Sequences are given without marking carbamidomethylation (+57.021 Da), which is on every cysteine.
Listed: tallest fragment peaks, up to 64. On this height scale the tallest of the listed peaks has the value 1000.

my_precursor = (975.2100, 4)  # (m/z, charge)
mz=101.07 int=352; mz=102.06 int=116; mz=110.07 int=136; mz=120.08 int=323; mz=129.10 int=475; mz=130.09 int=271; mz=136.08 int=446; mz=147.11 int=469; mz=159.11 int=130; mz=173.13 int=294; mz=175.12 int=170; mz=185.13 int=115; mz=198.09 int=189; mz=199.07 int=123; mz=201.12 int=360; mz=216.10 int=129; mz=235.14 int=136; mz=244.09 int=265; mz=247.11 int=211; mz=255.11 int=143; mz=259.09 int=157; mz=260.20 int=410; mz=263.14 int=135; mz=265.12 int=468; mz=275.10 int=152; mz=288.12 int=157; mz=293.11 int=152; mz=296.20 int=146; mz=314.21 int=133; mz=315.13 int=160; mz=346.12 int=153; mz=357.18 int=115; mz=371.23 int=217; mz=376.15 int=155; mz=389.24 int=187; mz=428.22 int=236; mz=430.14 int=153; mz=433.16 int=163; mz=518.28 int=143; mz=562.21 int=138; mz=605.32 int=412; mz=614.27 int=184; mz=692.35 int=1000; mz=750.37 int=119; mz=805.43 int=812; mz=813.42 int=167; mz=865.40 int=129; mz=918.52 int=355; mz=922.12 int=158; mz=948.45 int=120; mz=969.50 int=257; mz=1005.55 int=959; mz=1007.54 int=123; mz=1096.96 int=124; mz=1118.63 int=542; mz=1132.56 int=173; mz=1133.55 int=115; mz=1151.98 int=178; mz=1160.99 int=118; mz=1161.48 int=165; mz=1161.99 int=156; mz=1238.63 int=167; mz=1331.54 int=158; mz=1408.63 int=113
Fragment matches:
y6: 692.35
y9: 1005.55
y7: 805.43
y10: 1118.63
y1-H2O: 129.10
y1: 147.11
a2: 265.12
imm(Y): 136.08
y5: 605.32
y2: 260.20
internal SL: 201.12
y8: 918.52
imm(Q): 101.07
internal SL-CO: 173.13
y1-NH3: 130.09
y3-H2O: 371.23
internal QS-H2O: 198.09
y3: 389.24
b21-H2O^2: 1151.98
internal SSEE: 433.16
b25-H2O^2: 1331.54
internal TEG: 288.12
internal EE: 259.09
b3-H2O: 376.15
internal SEE: 346.12
b2-H2O: 275.10
b2: 293.11
internal ISL-H2O: 296.20
y4: 518.28
b5-H2O: 562.21
imm(H): 110.07
internal ISL: 314.21
internal QS: 216.10
b20^2: 1096.96
b21^2: 1160.99
a1: 102.06
Matches:
  EYTEGLTEAKEDDDGDHSSLQSGQSVISLLSSEELK selected as M+1: strong
Molecular formula: C162H258N42O69; Monoisotopic mass: 3895.7971 Da; Protein match: Pro-interleukin-16 (IL16, Q14005); Location: 1056-1091; Protein's organism: Homo sapiens; Measured neutral mass: 3896.811 Da (M+1 peak); Stretches of unproven order: E1-Y2, T3-L20, S22-V26

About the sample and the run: Sample from Homo sapiens. For digestion, trypsin was used. MS2 fragmentation method: HCD.